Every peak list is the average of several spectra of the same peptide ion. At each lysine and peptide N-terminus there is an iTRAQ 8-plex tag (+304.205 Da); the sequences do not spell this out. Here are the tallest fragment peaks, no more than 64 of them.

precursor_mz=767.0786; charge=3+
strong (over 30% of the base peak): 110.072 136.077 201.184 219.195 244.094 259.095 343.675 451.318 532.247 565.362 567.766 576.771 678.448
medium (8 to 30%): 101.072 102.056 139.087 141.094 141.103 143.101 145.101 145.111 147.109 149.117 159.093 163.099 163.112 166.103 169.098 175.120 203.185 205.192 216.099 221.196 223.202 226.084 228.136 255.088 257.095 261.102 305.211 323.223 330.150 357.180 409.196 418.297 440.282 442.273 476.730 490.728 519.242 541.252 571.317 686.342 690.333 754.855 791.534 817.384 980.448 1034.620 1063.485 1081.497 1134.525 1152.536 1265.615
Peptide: HEDMYTAINELINK - secure
Explained intensity: 60%; Cleavages seen: 13 of 13; Protein match: Ribosome-associated inhibitor A (raiA, P0AD49); Order taken from the database: none
Annotation: 532.247 = b6-H2O^2, 565.362 = y2, 451.318 = y1, 343.675 = b3^2, 110.072 = immonium H, 678.448 = y3, 567.766 = b7-H2O^2, 576.771 = b7^2, 136.077 = immonium Y, 244.094 = int(NE), 305.211 = whole tag, 409.196 = b4^2, 541.252 = b6^2, 1152.536 = b7, 686.342 = b3, 490.728 = b5^2, 817.384 = b4, 357.180 = int(INE), 442.273 = b1, 980.448 = b5, 791.534 = y4, 226.084 = int(NE-H2O), 228.136 = int(IN), 754.855 = b10^2, 102.056 = immonium E, 1063.485 = b6-H2O, 1034.620 = y6, 1265.615 = b8, 1134.525 = b7-H2O, 1081.497 = b6, 571.317 = b2, 216.099 = int(NE-CO), 690.333 = b9^2

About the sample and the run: Origin (species): Escherichia coli. Ion dissociation was performed by HCD.